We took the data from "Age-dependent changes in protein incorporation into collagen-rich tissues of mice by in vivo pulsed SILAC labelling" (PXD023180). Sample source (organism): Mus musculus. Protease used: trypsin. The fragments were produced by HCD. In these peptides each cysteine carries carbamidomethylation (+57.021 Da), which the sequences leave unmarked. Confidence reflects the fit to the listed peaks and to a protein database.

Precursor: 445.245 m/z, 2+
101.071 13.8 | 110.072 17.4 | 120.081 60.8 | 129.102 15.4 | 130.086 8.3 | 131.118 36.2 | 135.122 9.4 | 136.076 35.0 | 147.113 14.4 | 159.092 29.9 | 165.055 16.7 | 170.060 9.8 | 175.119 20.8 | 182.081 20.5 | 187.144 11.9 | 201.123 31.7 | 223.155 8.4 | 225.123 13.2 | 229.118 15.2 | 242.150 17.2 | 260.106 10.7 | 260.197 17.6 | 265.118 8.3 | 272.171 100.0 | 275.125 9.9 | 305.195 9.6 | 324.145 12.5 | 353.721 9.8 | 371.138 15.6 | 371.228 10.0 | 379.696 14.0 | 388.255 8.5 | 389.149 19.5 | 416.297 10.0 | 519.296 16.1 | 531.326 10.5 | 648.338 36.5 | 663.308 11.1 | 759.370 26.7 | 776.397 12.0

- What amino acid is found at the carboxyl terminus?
  Lysine, symbol K.

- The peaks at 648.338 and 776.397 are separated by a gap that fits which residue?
  The spacing comes out at 128.059. That corresponds to glutamine (Q), residue mass 128.059.

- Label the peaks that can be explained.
  y1 +K = 147.11, y2 +L = 260.20, y3 +Q = 388.26, y4 +M = 519.30, y5 +E = 648.34, y6 +Q = 776.40, b2 +LQ = 242.15, y1-18 = 129.10, y1-17 = 130.09, y3-17 = 371.23, y6-17 = 759.37, y6-18^2 = 379.70, b2-17 = 225.12, internal QEM-18 = 371.14, internal QEM = 389.15, immonium Q = 101.07

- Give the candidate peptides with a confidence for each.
  LQEMQLK (confident)